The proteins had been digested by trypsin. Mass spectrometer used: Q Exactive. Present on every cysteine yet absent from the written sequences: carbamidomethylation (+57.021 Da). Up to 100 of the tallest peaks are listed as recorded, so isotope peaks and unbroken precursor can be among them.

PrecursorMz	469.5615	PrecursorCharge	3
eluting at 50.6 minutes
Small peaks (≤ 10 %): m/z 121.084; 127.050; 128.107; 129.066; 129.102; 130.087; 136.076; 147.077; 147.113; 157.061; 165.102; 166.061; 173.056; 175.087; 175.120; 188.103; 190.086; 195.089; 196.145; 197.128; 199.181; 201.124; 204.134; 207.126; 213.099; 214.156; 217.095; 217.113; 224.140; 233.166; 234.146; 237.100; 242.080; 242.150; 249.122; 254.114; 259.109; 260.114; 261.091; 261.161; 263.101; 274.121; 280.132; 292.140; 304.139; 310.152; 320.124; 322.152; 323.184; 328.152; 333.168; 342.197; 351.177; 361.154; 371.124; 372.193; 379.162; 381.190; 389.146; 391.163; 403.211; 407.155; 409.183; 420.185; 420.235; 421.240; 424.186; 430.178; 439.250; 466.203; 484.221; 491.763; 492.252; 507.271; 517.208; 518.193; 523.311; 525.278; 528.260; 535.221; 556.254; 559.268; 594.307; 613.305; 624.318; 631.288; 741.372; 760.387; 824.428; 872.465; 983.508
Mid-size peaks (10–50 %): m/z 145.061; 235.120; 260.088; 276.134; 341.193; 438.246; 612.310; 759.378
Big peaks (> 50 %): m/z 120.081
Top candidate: SGDFQLFSSPHGK (99%)
Mods: none
Theoretical neutral mass: 1405.6626 Da
Precursor error: +0.0 ppm
Bond coverage: 11 of 12
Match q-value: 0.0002
Measured neutral mass: 1405.663 Da
What each peak is: 120.081 is imm. F, 121.084 is imm. F M+1, 127.050 is b2-H2O, 129.102 is y1-H2O, 130.087 is y1-NH3, 145.061 is b2, 147.113 is y1, 173.056 is internal-GD, 195.089 is internal-HG, 204.134 is y2, 214.156 is internal-QL-CO, 233.166 is internal-LF-CO, 235.120 is internal-PH, 242.080 is b3-H2O, 242.150 is internal-QL, 260.088 is b3, 261.091 is b3 M+1, 261.161 is internal-LF, 263.101 is internal-DF, 276.134 is internal-FQ, 292.140 is internal-PHG, 304.139 is internal-SPH-H2O, 320.124 is internal-GDF, 322.152 is internal-SPH, 323.184 is y3-H2O, 341.193 is y3, 342.197 is y3 M+1, 379.162 is a4, 389.146 is b4-H2O, 391.163 is internal-DFQ, 407.155 is b4, 409.183 is internal-SSPH, 420.235 is y4-H2O, 421.240 is y4-H2O M+1, 438.246 is y4, 439.250 is y4 M+1, 491.763 is y9-H2O^2+, 492.252 is y9-NH3^2+, 507.271 is y5-H2O, 517.208 is b5-H2O, 518.193 is b5-NH3, 525.278 is y5, 612.310 is y6, 741.372 is y7-H2O, 759.378 is y7, 760.387 is y7 M+1, 872.465 is y8